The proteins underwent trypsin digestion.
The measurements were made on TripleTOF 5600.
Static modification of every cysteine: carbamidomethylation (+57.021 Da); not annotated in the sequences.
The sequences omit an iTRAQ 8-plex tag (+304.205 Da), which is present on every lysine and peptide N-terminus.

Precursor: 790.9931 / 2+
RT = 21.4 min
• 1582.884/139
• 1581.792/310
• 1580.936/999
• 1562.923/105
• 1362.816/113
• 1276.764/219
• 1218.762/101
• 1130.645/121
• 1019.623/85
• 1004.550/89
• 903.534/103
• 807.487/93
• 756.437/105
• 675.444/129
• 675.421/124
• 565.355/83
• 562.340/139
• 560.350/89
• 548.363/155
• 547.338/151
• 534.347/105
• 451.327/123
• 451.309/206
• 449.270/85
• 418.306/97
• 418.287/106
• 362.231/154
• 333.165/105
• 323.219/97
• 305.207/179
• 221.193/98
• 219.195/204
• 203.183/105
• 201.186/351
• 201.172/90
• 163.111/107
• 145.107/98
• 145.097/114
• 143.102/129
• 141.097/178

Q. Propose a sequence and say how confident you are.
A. GSIIVELNK (prob. 0.99)

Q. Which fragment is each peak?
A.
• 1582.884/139 [unassigned]
• 1581.792/310 [unassigned]
• 1580.936/999 [unassigned]
• 1562.923/105 [unassigned]
• 1362.816/113 [unassigned]
• 1276.764/219 [unassigned]
• 1218.762/101 [unassigned]
• 1130.645/121 [b8]
• 1019.623/85 [y6]
• 1004.550/89 [unassigned]
• 903.534/103 [b6]
• 807.487/93 [y4]
• 756.437/105 [unassigned]
• 675.444/129 [b4]
• 675.421/124 [unassigned]
• 565.355/83 [y2]
• 562.340/139 [b3]
• 560.350/89 [unassigned]
• 548.363/155 [unassigned]
• 547.338/151 [unassigned]
• 534.347/105 [a3]
• 451.327/123 [y1]
• 451.309/206 [unassigned]
• 449.270/85 [b2]
• 418.306/97 [unassigned]
• 418.287/106 [unassigned]
• 362.231/154 [b1]
• 333.165/105 [unassigned]
• 323.219/97 [unassigned]
• 305.207/179 [cleaved tag]
• 221.193/98 [unassigned]
• 219.195/204 [unassigned]
• 203.183/105 [unassigned]
• 201.186/351 [unassigned]
• 201.172/90 [unassigned]
• 163.111/107 [unassigned]
• 145.107/98 [unassigned]
• 145.097/114 [unassigned]
• 143.102/129 [unassigned]
• 141.097/178 [unassigned]

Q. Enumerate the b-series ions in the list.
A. b1, b2, b3, b4, b6 and b8.

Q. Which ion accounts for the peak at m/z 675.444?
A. The m/z 675.444 peak is b4, meaning the first 4 residues (GSII), charge 1+.